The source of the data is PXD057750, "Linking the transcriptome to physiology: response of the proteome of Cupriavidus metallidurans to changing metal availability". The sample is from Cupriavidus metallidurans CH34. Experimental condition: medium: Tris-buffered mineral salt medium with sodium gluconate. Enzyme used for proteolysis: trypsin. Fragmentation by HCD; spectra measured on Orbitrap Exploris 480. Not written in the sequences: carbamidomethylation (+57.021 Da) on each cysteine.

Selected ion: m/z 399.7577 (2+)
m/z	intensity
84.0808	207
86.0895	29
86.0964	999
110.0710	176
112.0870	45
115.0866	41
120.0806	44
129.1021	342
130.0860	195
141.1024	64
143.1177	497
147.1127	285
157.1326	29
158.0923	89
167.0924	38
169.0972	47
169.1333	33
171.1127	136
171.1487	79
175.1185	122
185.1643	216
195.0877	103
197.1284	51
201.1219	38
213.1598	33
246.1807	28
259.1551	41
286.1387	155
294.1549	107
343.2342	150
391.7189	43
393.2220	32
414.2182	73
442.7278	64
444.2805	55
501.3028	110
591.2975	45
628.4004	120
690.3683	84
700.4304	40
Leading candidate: GIAITPVK
Chance of being right: 99%
Modified residues: none
Monoisotopic mass: 797.5011 Da
Explained intensity: 61%
Bonds covered: 5 of 7
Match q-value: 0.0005
Protein's organism: Cupriavidus metallidurans
Peaks accounted for: imm(K-NH3) 84.08 | imm(L/I) 86.10 | y1-H2O 129.10 | y1-NH3 130.09 | a2 143.12 | y1 147.11 | PV-CO internal 169.13 | b2 171.11 | PV internal 197.13 | y2 246.18 | y3 343.23 | y4 444.28 | y6 628.40